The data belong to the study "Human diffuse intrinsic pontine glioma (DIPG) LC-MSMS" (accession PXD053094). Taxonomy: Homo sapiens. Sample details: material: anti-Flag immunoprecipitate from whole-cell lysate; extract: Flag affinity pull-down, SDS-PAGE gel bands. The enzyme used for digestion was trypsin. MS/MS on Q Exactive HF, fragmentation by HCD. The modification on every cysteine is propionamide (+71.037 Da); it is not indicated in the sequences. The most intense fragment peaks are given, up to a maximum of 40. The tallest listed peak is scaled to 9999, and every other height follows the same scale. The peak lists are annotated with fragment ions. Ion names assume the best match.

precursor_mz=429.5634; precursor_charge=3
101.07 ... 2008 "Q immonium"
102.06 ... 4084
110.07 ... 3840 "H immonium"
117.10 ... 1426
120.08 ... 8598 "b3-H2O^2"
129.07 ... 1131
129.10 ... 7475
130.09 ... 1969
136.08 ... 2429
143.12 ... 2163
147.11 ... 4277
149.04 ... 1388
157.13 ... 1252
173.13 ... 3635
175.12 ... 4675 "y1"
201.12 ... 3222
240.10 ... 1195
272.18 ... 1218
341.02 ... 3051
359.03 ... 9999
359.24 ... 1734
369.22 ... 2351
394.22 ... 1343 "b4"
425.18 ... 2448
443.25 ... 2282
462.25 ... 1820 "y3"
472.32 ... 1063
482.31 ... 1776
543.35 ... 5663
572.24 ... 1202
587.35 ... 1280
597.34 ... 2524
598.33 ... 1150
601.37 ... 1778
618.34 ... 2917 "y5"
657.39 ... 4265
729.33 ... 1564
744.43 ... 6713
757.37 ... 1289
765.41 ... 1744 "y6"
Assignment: KAGHQFGVTWR (very strong)
Chemical formula: C59H87N19O14; Monoisotopic mass: 1285.6680 Da; Precursor mass error: +0.3 ppm; Share of listed intensity explained: 23%; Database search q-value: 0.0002; Species: Homo sapiens; Order not fixed by the main ion series: K1-H4, G7-V8, T9-W10